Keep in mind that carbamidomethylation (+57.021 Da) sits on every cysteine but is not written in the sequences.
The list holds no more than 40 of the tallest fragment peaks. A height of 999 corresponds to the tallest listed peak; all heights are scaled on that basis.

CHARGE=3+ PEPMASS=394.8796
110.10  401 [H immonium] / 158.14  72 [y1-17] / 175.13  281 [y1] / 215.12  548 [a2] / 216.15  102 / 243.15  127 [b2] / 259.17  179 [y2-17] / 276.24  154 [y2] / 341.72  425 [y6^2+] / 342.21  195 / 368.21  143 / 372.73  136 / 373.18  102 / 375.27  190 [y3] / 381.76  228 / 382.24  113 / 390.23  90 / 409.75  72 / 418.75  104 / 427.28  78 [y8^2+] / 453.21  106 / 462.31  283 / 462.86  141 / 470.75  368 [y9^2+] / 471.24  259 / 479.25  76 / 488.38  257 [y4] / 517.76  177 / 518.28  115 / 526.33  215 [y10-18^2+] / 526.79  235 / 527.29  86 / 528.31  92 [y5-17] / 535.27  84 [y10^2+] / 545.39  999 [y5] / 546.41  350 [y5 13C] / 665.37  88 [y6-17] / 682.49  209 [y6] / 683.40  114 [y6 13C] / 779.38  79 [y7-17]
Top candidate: LESGNHGLVTR (0.99)
PTMs: none | Elemental formula: C49H83N17O17 | Precursor error: +1.4 ppm | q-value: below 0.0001 | Protein match: Small ribosomal subunit protein eS4 (rps4e, A9A5I3) | Protein positions: 175-185 | Organism: Nitrosopumilus maritimus | Order taken from the database: G4-N5

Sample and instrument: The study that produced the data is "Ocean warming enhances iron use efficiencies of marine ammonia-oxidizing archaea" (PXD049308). Sample source (organism): Nitrosopumilus maritimus SCM1. Sample conditions: strain: SCM1; material: whole cells; medium: trace metal clean medium with 1 mM ammonia. The protease used was trypsin. Analysis was carried out on Orbitrap Fusion. Fragments were measured at unit resolution, so match them within 0.5 m/z.